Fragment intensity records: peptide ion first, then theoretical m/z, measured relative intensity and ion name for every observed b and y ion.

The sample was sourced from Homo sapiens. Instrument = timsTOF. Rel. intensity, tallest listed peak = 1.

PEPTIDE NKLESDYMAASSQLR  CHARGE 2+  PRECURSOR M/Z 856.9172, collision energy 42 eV
243.145[0.18] b2
356.229[1.00] b3
503.294[0.29] y4
572.304[0.75] b5
661.363[0.22] y6
687.331[0.54] b6
732.400[0.55] y7
850.394[0.22] b7
863.440[0.14] y8
1026.504[0.32] y9
1228.563[0.45] y11
1357.605[0.37] y12
1470.689[0.36] y13

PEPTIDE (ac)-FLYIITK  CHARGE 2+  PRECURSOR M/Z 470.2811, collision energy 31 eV
248.160[0.28] y2
303.170[0.45] b2
361.245[0.41] y3
466.234[0.27] b3
579.318[0.31] b4
637.392[1.00] y5
692.402[0.24] b5

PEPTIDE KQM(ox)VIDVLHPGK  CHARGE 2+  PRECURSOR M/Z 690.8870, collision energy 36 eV
301.187[1.00] y3
503.265[0.26] b4
616.349[0.23] b5
650.398[0.26] y6
830.444[0.27] b7
878.509[0.05] y8
943.528[0.28] b8
977.578[0.10] y9
1080.587[0.26] b9

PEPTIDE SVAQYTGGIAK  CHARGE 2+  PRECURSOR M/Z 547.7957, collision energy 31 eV
386.203[0.29] b4
388.255[0.42] y4
445.277[0.47] y5
546.325[0.40] y6
549.267[0.21] b5
650.314[0.16] b6
707.336[0.23] b7
709.388[1.00] y7
837.446[0.24] y8
908.484[0.55] y9